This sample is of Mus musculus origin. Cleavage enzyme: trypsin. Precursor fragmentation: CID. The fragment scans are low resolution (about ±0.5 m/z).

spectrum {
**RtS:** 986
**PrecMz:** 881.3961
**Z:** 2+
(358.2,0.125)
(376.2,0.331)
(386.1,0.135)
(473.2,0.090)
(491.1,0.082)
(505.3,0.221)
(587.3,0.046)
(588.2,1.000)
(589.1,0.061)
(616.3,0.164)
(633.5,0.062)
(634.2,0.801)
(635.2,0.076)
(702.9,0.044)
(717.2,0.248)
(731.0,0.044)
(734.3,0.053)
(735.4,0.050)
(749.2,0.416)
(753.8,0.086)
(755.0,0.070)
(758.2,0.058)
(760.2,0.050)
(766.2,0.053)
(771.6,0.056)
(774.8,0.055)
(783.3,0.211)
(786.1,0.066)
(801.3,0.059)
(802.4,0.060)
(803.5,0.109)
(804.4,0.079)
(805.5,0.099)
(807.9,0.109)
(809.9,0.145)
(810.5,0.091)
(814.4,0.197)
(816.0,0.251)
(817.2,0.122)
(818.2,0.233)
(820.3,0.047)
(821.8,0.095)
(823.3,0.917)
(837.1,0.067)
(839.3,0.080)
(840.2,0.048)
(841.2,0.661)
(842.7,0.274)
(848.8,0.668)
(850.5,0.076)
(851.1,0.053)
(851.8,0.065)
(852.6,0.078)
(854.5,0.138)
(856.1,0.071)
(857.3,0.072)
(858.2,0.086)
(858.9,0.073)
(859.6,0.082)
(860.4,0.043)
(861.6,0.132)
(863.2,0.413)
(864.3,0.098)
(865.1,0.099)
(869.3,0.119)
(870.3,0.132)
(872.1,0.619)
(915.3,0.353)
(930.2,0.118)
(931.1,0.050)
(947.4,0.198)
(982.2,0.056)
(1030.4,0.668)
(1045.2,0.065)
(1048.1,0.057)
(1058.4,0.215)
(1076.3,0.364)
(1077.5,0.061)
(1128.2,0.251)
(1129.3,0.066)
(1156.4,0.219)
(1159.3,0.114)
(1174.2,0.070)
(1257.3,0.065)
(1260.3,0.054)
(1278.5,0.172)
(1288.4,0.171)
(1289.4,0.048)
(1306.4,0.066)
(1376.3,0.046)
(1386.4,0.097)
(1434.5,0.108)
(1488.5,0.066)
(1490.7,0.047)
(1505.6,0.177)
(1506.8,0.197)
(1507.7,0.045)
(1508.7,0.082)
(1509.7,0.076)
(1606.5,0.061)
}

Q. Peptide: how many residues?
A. It contains 11 residues.

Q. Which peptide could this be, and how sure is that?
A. [TMT6plex]-GVSDEDT[Phospho]DEEK[TMT6plex], 0.99

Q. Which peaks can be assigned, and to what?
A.
mz,ion
588.2,b4
634.2,y3
1030.4,b8-H3PO4
872.1,parent-H2O^2+
749.2,y4
1076.3,y7-H3PO4
915.3,b7-H3PO4
376.2,y1
1128.2,b8
717.2,b5
505.3,y2
1156.4,y7-H2O
947.4,y6-H3PO4
814.4,b6-H2O
1278.5,y9-H3PO4
1288.4,b10-H3PO4
616.3,y3-H2O
386.1,b2
358.2,a2 or y1-H2O
930.2,y5
1159.3,b9-H3PO4
1386.4,b10
473.2,b3
635.2,y3 isotope
1129.3,b8 isotope
1257.3,b9
1077.5,y7-H3PO4 isotope
589.1,b4 isotope
931.1,y5 isotope